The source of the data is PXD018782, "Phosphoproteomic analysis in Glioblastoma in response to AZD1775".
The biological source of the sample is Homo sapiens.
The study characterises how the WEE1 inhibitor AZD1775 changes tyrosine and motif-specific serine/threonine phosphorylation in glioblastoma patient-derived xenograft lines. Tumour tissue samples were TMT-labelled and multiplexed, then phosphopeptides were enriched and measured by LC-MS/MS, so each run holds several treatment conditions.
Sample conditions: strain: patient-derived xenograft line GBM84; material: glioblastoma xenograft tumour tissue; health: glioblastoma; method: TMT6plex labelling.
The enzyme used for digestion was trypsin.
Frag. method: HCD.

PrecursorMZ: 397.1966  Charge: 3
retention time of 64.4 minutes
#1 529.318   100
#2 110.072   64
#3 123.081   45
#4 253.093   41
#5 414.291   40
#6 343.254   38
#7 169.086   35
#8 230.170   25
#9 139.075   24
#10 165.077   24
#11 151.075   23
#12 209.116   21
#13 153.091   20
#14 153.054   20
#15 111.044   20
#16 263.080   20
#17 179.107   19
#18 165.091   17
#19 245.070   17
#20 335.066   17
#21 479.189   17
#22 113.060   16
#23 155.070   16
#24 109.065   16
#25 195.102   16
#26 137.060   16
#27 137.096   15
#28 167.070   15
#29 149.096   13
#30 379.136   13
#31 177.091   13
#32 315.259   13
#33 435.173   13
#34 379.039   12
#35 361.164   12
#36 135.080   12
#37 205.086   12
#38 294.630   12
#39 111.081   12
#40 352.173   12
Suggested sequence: [TMT6plex]-IDAPEQQC[Carbamidomethyl]
P(correct): 85%
Modified residues: a TMT 6/10/11-plex tag on the N-terminus and carbamidomethylation on C8
Calculated monoisotopic mass: 1188.5648 Da
Error: +2.7 ppm
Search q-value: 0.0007
Protein match: Suppressor of cytokine signaling 4 (SOCS4, Q8WXH5)
Position in protein: 433-440
Organism: Homo sapiens
Measured neutral mass: 1188.568 Da
Residues the ladder does not order: D2-A3, P4-E5, Q6-C8
Fragment assignments: 230.17 [intact tag]; 315.26 [a1]; 343.25 [b1]; 435.17 [y3]; 529.32 [b3]